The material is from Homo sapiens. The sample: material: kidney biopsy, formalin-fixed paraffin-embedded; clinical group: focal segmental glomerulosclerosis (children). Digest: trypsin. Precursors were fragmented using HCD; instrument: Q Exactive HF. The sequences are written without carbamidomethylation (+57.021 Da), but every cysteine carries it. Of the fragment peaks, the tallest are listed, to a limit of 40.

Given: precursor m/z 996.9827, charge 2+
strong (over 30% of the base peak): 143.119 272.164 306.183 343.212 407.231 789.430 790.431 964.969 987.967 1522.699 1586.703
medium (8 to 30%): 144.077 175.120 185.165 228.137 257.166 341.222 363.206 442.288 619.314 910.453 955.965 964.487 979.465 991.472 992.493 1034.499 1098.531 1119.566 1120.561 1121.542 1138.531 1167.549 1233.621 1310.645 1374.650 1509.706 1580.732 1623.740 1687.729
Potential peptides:
  YK[Methyl]TPDFESTGLYSAM[Oxidation]PR (30%)
  YK[Methyl]TPDFESTGLYSAMP[Oxidation]R (10%)
Same sequence; the site is what is uncertain.
Observed mass: 1991.951 Da
Labelled peaks for the leading candidate:
y7-CH4SO 13C	790.431
y7-CH4SO	789.430
y14	1586.703
internal TGL	272.164
b3	407.231
b2	306.183
precursor-H2O^2	987.967
y1	175.120
internal K[Methyl]TP	341.222
b5	619.314
y12-CH4SO	1310.645
y12	1374.650
y10	1098.531
y8	910.453